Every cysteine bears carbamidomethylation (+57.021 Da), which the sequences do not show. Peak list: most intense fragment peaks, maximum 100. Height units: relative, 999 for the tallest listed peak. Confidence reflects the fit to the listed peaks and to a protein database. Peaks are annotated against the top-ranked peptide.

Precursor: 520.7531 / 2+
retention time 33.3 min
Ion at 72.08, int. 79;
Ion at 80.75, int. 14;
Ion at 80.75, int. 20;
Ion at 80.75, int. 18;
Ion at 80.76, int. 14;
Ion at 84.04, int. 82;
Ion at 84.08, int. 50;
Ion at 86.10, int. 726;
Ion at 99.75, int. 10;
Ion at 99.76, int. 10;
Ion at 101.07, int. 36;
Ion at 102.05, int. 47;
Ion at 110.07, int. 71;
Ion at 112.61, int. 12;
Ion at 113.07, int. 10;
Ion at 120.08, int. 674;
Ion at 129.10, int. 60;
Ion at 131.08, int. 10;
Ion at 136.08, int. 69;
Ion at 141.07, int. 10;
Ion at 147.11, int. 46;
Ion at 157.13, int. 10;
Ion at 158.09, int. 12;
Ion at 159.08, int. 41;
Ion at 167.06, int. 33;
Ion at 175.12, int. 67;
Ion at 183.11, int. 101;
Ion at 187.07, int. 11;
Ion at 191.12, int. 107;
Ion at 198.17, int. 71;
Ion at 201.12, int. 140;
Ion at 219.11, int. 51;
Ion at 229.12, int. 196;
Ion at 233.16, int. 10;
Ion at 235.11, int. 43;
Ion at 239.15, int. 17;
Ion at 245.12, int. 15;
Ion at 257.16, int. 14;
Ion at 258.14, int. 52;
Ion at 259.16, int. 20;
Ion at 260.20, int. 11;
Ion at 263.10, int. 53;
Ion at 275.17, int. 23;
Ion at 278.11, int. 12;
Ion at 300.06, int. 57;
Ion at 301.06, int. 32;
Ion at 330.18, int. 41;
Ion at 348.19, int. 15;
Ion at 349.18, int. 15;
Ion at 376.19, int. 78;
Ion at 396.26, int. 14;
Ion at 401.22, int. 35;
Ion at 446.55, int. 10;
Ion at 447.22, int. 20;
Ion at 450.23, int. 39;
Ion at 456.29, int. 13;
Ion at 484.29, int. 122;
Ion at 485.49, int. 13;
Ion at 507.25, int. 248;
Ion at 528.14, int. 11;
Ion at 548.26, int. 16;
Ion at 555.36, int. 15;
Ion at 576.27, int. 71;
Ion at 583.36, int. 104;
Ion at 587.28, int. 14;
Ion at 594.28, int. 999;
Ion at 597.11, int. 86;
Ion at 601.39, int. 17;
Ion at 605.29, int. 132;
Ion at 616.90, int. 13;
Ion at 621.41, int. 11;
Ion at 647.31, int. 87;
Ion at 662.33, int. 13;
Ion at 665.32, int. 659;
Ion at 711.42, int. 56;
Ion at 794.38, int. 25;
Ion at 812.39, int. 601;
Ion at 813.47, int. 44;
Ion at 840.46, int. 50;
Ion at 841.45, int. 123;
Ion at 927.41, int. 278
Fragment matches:
- 175.12: y1
- 349.18: y3
- 450.23: y4
- 507.25: y5
- 594.28: y6
- 665.32: y7
- 812.39: y8
- 927.41: y9
- 229.12: b2
- 376.19: b3
- 447.22: b4
- 158.09: y1-NH3
- 245.12: y2-NH3
- 576.27: y6-H2O
- 647.31: y7-H2O
- 794.38: y8-H2O
- 201.12: a2
- 348.19: a3
- 131.08: internal-AS-CO
- 141.07: internal-AS-H2O
- 159.08: internal-AS
- 191.12: internal-FA-CO
- 219.11: internal-FA
- 235.11: internal-DF-CO
- 263.10: internal-DF
- 86.10: immonium L/I
- 120.08: immonium F
Putative IDs:
* LDFASGTSSR (prob. 99%)
PTMs: none; Molecular formula: C43H69N13O17; Precursor mass error: -1.7 ppm; Bonds covered: 8 of 9; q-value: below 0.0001; Precursor neutral mass: 1039.492 Da

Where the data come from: In terms of species, the sample is from Schistosoma mansoni. Sample conditions: material: esophageal fragment of adult worm; time: adult, 45 days after mouse infection. Cleavage enzyme: trypsin. Analysis was carried out on Q Exactive HF.